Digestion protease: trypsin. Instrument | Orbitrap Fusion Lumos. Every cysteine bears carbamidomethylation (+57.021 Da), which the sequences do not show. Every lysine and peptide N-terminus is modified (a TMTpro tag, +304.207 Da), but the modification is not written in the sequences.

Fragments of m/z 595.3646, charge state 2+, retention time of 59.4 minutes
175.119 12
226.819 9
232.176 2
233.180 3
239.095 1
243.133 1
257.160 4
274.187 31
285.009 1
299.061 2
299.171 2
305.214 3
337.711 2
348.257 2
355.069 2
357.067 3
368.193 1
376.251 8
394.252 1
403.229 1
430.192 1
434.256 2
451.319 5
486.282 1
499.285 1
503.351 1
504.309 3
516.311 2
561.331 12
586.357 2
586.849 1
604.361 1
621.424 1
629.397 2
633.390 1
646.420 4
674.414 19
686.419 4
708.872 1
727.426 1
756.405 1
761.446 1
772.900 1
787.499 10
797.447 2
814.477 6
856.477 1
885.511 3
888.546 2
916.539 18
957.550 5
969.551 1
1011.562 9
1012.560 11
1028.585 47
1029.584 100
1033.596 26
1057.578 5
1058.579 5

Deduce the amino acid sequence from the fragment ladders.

Neutral precursor mass: 1188.715 Da, from m/z 595.3646 at charge 2+.

Starting from water plus a proton (19.018), the y series reads from the C-terminus:
y1 175.119: +156.101 = R
y2 274.187: +99.068 = V
y3 403.229: +129.042 = E
y4 516.311: +113.082 = L/I
y5 629.397: +113.086 = L/I
y6 686.419: +57.022 = G
y7 814.477: +128.058 = Q
Interval from the last y ion to the full peptide (MH+): 375.24 = A with the terminal +304.21

From the N-terminus, the b series, with one proton (1.007) as its origin:
b1 376.251: +375.244 = A with the terminal +304.21
b2 504.309: +128.058 = Q
b3 561.331: +57.022 = G
b4 674.414: +113.083 = L/I
b5 787.499: +113.085 = L/I
b6 916.539: +129.040 = E
From the end of the b ladder to the whole peptide (MH+, less water): 255.17 = possibly R + V

Matched to AQGLLEVR, 1188.715 Da calc. These steps cannot tell L from I.

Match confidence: almost certain
Assigned peaks:
* 175.119 = y1
* 274.187 = y2
* 403.229 = y3
* 516.311 = y4
* 629.397 = y5
* 686.419 = y6
* 814.477 = y7
* 376.251 = b1
* 504.309 = b2
* 561.331 = b3
* 674.414 = b4
* 787.499 = b5
* 916.539 = b6
* 257.160 = y2-NH3
* 499.285 = y4-NH3
* 797.447 = y7-NH3
* 348.257 = a1
* 646.420 = a4
* 888.546 = a6
* 586.357 = precursor-H2O++
* 586.849 = precursor-NH3++
* 299.171 = internal QGL
* 305.214 = intact tag